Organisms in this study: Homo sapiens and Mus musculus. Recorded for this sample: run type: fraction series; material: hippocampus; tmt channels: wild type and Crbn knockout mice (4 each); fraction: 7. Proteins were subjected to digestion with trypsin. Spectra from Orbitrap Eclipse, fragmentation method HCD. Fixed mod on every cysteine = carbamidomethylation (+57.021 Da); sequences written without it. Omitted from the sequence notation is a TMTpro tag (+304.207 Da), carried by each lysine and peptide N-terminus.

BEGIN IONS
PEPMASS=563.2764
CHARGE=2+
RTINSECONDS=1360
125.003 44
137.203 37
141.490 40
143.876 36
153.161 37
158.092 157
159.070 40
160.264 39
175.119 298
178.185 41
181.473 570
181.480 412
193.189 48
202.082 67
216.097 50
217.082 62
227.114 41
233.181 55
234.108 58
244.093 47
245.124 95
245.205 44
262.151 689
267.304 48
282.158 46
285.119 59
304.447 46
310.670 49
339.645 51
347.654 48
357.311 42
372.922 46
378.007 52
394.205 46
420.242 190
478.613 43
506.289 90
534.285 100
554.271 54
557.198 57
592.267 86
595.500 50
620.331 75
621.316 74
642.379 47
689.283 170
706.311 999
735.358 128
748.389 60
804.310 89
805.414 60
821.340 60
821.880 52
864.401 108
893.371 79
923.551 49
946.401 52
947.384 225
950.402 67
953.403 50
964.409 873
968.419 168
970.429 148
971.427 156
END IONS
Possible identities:
#1 DNSNESR (98%)
Formula: C37[13C]7H73N13[15N]2O19; Theoretical neutral mass: 1124.5383 Da; Precursor mass error: -0.0 ppm; Intensity explained: 43%; Bond coverage: 6 of 6; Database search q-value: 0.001; Observed mass: 1124.538 Da
Fragment assignments:
m/z 158.092: y1-NH3
m/z 175.119: y1
m/z 202.082: internal NS
m/z 216.097: internal NE-CO
m/z 217.082: internal ES
m/z 244.093: internal NE
m/z 245.124: y2-NH3
m/z 262.151: y2
m/z 420.242: b1
m/z 506.289: a2
m/z 534.285: b2
m/z 554.271: prec-H2O 2+
m/z 592.267: y5
m/z 621.316: b3
m/z 689.283: y6-NH3
m/z 706.311: y6
m/z 735.358: b4
m/z 864.401: b5